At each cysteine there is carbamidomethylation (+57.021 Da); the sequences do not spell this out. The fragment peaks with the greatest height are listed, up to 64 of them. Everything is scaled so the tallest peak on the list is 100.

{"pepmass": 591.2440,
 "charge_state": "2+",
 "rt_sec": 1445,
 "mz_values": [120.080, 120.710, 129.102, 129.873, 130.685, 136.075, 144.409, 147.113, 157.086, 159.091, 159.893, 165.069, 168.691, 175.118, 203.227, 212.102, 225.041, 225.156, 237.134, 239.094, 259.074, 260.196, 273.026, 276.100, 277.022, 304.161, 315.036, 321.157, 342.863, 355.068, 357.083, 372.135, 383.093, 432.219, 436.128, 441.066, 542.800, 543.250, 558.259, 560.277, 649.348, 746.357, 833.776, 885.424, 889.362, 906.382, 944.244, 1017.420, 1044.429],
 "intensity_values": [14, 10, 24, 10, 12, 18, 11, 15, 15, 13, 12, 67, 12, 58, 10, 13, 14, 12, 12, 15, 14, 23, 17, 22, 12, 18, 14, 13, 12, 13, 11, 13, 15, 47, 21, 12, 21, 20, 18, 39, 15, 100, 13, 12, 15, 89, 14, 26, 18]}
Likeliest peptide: M(+15.99)QCWQQER (99%)
Formula: C47H72N16O16S2; Theoretical neutral mass: 1180.4754 Da; Error: -1.6 ppm; Share of listed intensity explained: 49%; Cleavages seen: 6 of 7; Source protein: Ephrin type-A receptor 2 (EPHA2, P29317); Protein positions: 851-858; Observed mass: 1180.473 Da; Order not fixed by the main ion series: M1-Q2
Identified fragments:
  159.091 Imm-W
  175.118 y(1)
  212.102 b(2)-64
  259.074 b(2)-17
  276.100 b(2)
  304.161 y(2)
  372.135 b(3)-64
  432.219 y(3)
  436.128 b(3)
  543.250 y(4)-17
  560.277 y(4)
  746.357 y(5)
  889.362 y(6)-17
  906.382 y(6)
  1017.420 y(7)-17

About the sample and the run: This sample is of Homo sapiens origin. Experimental condition: strain: hTERT ipn02.3 2lambda Schwann cell line; material: cultured Schwann cells; genotype: NF2 knockout; clone: NF2 knockout clone 3; medium: DMEM with 10% fetal bovine serum; extract: multiplexed kinase inhibitor bead (MIB) enrichment. The protease here was trypsin. Fragmentation was carried out by HCD, with Q Exactive HF as the instrument.